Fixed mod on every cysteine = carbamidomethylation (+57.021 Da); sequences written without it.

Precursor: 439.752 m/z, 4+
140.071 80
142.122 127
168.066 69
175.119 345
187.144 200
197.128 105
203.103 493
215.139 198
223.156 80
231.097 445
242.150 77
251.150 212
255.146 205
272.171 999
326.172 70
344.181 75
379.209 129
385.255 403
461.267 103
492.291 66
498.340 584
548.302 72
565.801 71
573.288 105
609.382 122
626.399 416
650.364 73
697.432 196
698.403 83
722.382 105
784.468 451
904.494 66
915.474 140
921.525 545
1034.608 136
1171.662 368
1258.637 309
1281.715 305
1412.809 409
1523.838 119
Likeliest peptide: ITELQHLHSAQIIPR, probability 0.99
Theoretical neutral mass: 1754.9792 Da | Matched intensity: 93% | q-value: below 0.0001
Peak labels: y1 = 175.119 | y2 = 272.171 | y3 = 385.255 | y4 = 498.340 | y5 = 626.399 | y6 = 697.432 | y7 = 784.468 | y8 = 921.525 | y8^2 = 461.267 | y9 = 1034.608 | y10 = 1171.662 | y11^2 = 650.364 | y12 = 1412.809 | y14^3 = 548.302 | b2 = 215.139 | b3 = 344.181 | b6 = 722.382 | b10^2 = 565.801 | b11 = 1258.637 | y2-NH3 = 255.146 | y8-NH3 = 904.494 | y11-H2O = 1281.715 | y12-NH3^2 = 698.403 | y13-H2O = 1523.838 | b2-H2O = 197.128 | b3-H2O = 326.172 | a2 = 187.144 | internal-TE-CO = 203.103 | internal-HL-CO = 223.156 | internal-TE = 231.097 | internal-LQ = 242.150 | internal-HL = 251.150 | internal-LQH = 379.209 | internal-LQHL = 492.291

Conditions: Derived from Sordaria macrospora. Sample conditions: strain: R19027 (wild type); genotype: wild type; genome: PRJNA391581; material: mycelium; time: 7 days; medium: BMM liquid medium; method: trypsin digestion, pH 8. Digested with trypsin.